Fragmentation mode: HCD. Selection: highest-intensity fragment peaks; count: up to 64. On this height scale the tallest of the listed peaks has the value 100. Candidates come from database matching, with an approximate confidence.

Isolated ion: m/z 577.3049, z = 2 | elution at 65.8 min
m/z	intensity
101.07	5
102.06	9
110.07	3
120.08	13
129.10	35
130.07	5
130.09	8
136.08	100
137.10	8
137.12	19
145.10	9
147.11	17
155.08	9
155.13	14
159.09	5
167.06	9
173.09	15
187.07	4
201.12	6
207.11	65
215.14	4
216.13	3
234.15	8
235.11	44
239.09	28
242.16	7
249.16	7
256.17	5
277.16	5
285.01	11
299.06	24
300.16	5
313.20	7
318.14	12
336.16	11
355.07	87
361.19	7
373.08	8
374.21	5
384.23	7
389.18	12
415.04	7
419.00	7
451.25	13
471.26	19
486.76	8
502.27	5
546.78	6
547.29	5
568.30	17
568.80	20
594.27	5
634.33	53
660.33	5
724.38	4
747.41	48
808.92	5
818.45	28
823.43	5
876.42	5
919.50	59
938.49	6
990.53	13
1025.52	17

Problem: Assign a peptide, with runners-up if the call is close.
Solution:
1. YATAISTQ[+0.9840]VAK, probability 0.90

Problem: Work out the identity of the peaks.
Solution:
y1-H2O+	129.10
y1-NH3+	130.09
immonium Y	136.08
y1+	147.11
y2-NH3+	201.12
a2+	207.11
b2+	235.11
b3-H2O+	318.14
b3+	336.16
y7++	374.21
b4-H2O+	389.18
y9-H2O++	451.25
y10-H2O++	486.76
b5-H2O+	502.27
p-H2O++	568.30
p-NH3++	568.80
y6+	634.33
y7+	747.41
y8+	818.45
y9+	919.50
y10+	990.53

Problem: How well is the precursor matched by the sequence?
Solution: theoretical_mz=577.3086; error=-6.4 ppm.

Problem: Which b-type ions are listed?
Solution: b2 and b3.